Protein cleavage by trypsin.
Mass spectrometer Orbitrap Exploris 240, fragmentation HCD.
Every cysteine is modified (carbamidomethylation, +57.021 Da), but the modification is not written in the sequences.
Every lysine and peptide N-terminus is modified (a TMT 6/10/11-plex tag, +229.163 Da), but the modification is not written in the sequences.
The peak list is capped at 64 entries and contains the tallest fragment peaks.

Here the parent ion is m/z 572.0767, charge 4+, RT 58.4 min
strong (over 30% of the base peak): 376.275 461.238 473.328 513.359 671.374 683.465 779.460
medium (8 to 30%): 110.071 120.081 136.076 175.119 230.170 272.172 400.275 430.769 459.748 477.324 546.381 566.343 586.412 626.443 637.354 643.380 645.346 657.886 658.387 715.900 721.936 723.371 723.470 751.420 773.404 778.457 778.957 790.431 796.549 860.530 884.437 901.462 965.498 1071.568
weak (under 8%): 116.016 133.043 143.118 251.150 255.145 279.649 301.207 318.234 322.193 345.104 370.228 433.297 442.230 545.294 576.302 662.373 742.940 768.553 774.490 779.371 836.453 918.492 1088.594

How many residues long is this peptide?
16 amino acid residues.

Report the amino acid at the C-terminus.
Residue: lysine (K).

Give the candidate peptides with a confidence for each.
{"ACPLLAN[Deamidated]DNILHHLPK": "very likely", "ACPLLANDN[Deamidated]ILHHLPK": "long shot"}

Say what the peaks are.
{"H immonium": 110.07, "C(cam) immonium": 133.04, "whole tag": 230.17, "internal LH": 251.15, "b1": 301.21, "internal N[Deamidated]DN": 345.10, "y1": 376.28, "y5++": 430.77, "b2": 461.24, "y2": 473.33, "y3": 586.41, "a4": 643.38, "y9++": 658.39, "b4": 671.37, "y10++": 715.90, "y4": 723.47, "y11++": 751.42, "b12-NH3++": 773.40, "y5": 860.53}

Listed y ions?
y1, y2, y3, y4, y5, y9, y10 and y11.

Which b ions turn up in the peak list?
b1, b2 and b4.

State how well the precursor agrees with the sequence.
A theoretical m/z of 572.0765 puts the error at +0.4 ppm.

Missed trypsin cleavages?
Count: 0.